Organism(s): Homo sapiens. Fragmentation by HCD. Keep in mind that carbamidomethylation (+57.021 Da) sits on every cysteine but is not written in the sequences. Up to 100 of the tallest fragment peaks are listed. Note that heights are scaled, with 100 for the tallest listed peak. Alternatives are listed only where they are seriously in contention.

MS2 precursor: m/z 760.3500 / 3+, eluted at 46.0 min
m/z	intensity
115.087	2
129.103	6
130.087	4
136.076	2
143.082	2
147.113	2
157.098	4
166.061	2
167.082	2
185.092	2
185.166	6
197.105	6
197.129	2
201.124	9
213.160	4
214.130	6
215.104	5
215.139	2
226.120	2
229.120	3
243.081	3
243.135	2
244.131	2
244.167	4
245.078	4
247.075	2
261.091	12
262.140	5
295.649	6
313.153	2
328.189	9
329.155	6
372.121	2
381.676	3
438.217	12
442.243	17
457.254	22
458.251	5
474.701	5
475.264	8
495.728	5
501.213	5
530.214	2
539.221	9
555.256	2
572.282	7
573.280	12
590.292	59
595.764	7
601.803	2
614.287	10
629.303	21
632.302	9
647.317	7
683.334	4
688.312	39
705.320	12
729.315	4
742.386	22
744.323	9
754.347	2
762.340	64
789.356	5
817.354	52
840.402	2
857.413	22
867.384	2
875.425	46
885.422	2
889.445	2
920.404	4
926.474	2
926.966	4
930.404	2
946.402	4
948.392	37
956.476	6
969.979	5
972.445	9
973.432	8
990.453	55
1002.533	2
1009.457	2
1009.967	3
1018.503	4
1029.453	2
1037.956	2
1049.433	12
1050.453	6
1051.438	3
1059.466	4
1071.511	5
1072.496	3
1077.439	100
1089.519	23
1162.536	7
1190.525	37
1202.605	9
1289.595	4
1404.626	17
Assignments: int. LV-CO 185.166, b2-NH3+ 197.105, int. LD-CO 201.124, int. LV 213.160, b2+ 214.130, int. VD 215.104, int. EL-CO 215.139, int. LD 229.120, int. EM-H2O 243.081, int. EL 243.135, y2-H2O+ 244.131, int. DE 245.078, int. DM 247.075, int. EM 261.091, y2+ 262.140, y5++ 295.649, int. LVD 328.189, int. DGR 329.155, y7++ 381.676, y8++ 438.217, b4+ 442.243, int. GRDK 457.254, b8++ 474.701, y9++ 495.728, b9-H2O++ 530.214, b9++ 539.221, y5-H2O+ 572.282, b5+ 573.280, y5+ 590.292, b10++ 595.764, y11++ 601.803, b6+ 688.312, y6+ 705.320, y7-H2O+ 744.323, parent-H2O+++ 754.347, y7+ 762.340, a7+ 789.356, b7+ 817.354, y8-H2O+ 857.413, y8+ 875.425, a8+ 920.404, b8+ 948.392, y9-H2O+ 972.445, y9-NH3+ 973.432, y9+ 990.453, b18++ 1009.457, b18++ M+1 1009.967, y10-H2O+ 1071.511, y10-NH3+ 1072.496, b9+ 1077.439, y10+ 1089.519, b10+ 1190.525, y11+ 1202.605, b11+ 1289.595, b12+ 1404.626
Candidates, best first: {"GRLDMDEMELVDLGDGRDKD": "near certain, 99%"}
Modified residues: none
Chemical formula: C91H151N27O37S2
Calculated monoisotopic mass: 2278.0206 Da
Precursor mass error: +3.3 ppm
Neutral mass: 2278.028 Da
Residues whose order the peaks leave open: G1-R2, L3-D4, G16-D18, K19-D20